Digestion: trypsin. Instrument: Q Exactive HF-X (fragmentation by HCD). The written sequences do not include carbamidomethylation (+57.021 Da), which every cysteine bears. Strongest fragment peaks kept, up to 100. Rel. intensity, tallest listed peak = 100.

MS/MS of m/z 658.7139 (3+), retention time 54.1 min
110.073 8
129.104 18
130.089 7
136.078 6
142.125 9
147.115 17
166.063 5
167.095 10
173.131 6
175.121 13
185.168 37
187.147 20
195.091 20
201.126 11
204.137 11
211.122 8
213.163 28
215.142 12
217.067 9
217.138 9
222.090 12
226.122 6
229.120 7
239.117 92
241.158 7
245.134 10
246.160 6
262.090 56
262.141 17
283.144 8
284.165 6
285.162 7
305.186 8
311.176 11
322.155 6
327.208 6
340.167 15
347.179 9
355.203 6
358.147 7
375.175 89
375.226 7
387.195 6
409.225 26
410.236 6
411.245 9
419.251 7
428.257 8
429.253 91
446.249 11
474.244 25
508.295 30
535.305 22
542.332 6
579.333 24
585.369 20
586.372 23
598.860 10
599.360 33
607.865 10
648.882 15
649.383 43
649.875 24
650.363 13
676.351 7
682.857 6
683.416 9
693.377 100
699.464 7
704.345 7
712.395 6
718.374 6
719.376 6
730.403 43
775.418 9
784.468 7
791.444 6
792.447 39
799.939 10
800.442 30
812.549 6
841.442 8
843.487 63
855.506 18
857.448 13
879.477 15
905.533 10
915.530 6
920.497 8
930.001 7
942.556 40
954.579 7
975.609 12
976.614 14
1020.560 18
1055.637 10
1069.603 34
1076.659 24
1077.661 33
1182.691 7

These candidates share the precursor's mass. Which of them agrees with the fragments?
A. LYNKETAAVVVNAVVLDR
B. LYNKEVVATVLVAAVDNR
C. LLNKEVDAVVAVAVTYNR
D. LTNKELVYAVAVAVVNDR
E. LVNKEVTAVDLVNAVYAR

LVNKEVTAVDLVNAVYAR (E). For the b and y ions, the match counts are 3 for A, 4 for B, 2 for C, 2 for D and 19 for E.

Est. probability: 99%
Peak labels: 136.078 [imm(Y)], 175.121 [y1], 185.168 [a2], 213.163 [b2], 246.160 [y2], 284.165 [b5-NH3++], 285.162 [int(VNA)], 327.208 [b3], 387.195 [int(TAVD)], 409.225 [y3], 419.251 [b8-H2O++], 428.257 [b8++], 508.295 [y4], 535.305 [b10++], 579.333 [y5], 676.351 [y6-NH3], 683.416 [b6], 693.377 [y6], 775.418 [y7-NH3], 784.468 [b7], 792.447 [y7], 855.506 [b8], 905.533 [y8], 954.579 [b9], 1020.560 [y9], 1069.603 [b10], 1182.691 [b11]